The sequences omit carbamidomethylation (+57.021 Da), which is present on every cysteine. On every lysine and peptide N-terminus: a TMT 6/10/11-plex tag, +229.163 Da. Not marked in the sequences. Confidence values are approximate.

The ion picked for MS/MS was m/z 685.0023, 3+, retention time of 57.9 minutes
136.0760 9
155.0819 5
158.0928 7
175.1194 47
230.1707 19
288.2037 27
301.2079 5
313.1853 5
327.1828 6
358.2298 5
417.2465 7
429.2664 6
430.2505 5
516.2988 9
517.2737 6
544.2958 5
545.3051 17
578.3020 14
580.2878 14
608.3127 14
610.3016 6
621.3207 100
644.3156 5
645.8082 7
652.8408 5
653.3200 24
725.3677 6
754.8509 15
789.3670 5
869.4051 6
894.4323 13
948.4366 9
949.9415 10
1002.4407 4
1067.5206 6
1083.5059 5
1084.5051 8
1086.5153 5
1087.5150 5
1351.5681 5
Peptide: QASHAQLGDAYDQEIR and a sodium ion in place of a proton (+21.982 Da), position not fixed by the fragments
Estimated confidence: 90%
Protein match: Neurofilament medium polypeptide (Nefm, P08553) | Taxon: Mus musculus
Peak identities:
136.0760 9 Imm-Y
155.0819 5 ?
158.0928 7 y(1)-NH3
175.1194 47 y(1)
230.1707 19 intact tag
288.2037 27 y(2)
301.2079 5 ?
313.1853 5 int(AQL)
327.1828 6 b(4)²⁺
358.2298 5 b(1)
417.2465 7 y(3)
429.2664 6 b(2)
430.2505 5 ?
516.2988 9 b(3)
517.2737 6 ?
544.2958 5 ?
545.3051 17 y(4)
578.3020 14 ?
580.2878 14 b(9)²⁺
608.3127 14 ?
610.3016 6 ?
621.3207 100 ?
644.3156 5 ?
645.8082 7 ?
652.8408 5 ?
653.3200 24 ?
725.3677 6 ?
754.8509 15 b(12)²⁺
789.3670 5 ?
869.4051 6 ?
894.4323 13 y(7)
948.4366 9 ?
949.9415 10 ?
1002.4407 4 ?
1067.5206 6 ?
1083.5059 5 ?
1084.5051 8 ?
1086.5153 5 ?
1087.5150 5 ?
1351.5681 5 ?

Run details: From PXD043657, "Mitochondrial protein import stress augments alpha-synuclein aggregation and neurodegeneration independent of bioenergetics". The sample under study is from Mus musculus. Proteins were proteolysed with trypsin. The peptides were measured on Orbitrap Fusion Lumos.